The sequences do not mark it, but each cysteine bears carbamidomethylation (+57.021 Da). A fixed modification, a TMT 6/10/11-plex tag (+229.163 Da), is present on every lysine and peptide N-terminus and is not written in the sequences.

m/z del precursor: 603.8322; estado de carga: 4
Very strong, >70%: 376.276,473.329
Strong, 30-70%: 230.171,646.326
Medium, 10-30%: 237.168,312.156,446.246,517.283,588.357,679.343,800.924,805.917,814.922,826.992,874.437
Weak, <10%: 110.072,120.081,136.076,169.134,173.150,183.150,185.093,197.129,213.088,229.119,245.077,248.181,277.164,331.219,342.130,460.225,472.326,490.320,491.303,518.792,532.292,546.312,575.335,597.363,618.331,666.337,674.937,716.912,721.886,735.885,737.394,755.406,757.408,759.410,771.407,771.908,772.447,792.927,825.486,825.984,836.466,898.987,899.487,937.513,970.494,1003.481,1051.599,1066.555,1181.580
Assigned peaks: 169.134 -> int PV-28 | 185.093 -> int SP | 197.129 -> int PV | 213.088 -> int N(deam)P | 229.119 -> int LN(deam) | 230.171 -> whole tag | 237.168 -> y2^2 | 245.077 -> int N(deam)E | 312.156 -> int PVN(deam) | 331.219 -> b1 | 376.276 -> y1 | 446.246 -> b2 | 473.329 -> y2 | 517.283 -> b3 | 588.357 -> y3 | 618.331 -> a4 | 646.326 -> b4 | 666.337 -> b10^2 | 759.410 -> b5 | 771.407 -> b12^2 | 771.908 -> b12^2 13C | 805.917 -> b13-18^2 | 814.922 -> b13^2 | 874.437 -> b6 | 970.494 -> b16^2 | 1003.481 -> b7
Proposed sequence: TDAELN(deam)ETARPLSPVN(deam)PK, 99%
Modified residues: deamidation on N6 and deamidation on N16 | Chemical formula: C99[13C]8H176N24[15N]2O36 | Monoisotopic mass: 2411.2950 Da | Explained intensity: 70% | From protein: Trans-Golgi network integral membrane protein 1 (Tgoln1, Q62313) | Position in protein: 105-122 | Neutral mass: 2411.300 Da | Order taken from the database: T8-R10, P11-L12, P14-V15

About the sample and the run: Species: Mus musculus. Experimental condition: strain: C57BL/6J; material: pancreatic islets.